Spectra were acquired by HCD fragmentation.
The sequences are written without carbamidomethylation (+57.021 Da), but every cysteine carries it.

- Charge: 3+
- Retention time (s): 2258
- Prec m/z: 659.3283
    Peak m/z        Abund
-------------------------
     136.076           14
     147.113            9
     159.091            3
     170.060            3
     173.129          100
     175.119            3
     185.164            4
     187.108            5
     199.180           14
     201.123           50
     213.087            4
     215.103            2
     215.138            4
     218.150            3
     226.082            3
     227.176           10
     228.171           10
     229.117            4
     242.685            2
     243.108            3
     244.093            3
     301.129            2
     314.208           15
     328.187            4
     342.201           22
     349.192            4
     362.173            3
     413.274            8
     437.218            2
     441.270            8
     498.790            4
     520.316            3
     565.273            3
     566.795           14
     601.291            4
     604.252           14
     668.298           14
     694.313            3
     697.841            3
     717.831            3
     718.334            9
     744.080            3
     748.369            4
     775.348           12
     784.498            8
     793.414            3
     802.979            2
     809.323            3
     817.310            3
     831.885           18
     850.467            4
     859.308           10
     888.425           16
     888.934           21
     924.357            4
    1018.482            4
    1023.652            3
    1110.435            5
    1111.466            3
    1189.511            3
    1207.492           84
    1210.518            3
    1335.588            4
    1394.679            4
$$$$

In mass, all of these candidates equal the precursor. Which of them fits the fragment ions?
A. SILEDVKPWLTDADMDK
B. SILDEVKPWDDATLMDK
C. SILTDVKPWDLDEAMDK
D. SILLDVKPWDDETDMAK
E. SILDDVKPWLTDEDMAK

Select D (SILLDVKPWDDETDMAK). Matches (b and y ions) = 5 for A, 5 for B, 5 for C, 18 for D and 8 for E.

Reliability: almost certain
Peaks accounted for: 173.13: a2, 1207.49: y10, 201.12: b2, 342.20: internal-LLD, 888.93: y15^2 13C, 831.89: y14^2, 888.43: y15^2, 314.21: b3, 604.25: y10^2, 199.18: internal-IL-28, 668.30: y11^2, 775.35: y13^2, 227.18: internal-IL, 228.17: internal-VK, 147.11: y1, 441.27: internal-LLDV, 1110.44: y9, 187.11: internal-DV-28, 229.12: internal-LD, 748.37: b13-17^2, 1394.68: b12-17, 1335.59: y11, 349.19: y3, 328.19: internal-LDV, 924.36: y8, 809.32: y7, 694.31: y6, 218.15: y2, 565.27: y5, 159.09: imm W, 697.84: b12-17^2, 717.83: y12^2, 215.10: internal-DV